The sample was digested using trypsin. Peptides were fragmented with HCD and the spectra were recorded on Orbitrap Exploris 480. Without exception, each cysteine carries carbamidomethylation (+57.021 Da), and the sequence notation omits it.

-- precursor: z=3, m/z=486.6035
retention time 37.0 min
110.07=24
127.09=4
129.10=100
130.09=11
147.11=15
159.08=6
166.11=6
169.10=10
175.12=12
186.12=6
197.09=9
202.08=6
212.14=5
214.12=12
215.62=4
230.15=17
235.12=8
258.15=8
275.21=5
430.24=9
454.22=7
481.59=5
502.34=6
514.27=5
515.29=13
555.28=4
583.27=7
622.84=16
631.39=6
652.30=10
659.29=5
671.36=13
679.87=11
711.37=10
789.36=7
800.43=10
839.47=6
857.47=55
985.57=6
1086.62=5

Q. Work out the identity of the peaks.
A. 129.10 y1-H2O, 130.09 y1-NH3, 147.11 y1, 186.12 a2, 197.09 b2-NH3, 214.12 b2, 275.21 y2, 502.34 y5, 583.27 internal-PEEGGL, 622.84 y12^2, 671.36 y13-NH3^2, 679.87 y13^2, 839.47 y8-H2O, 857.47 y8, 985.57 y9, 1086.62 y10

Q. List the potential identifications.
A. VNSATKPEEGGLKK, firm, 99%

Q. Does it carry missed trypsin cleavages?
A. The chain stayed uncut after K13, which makes 1.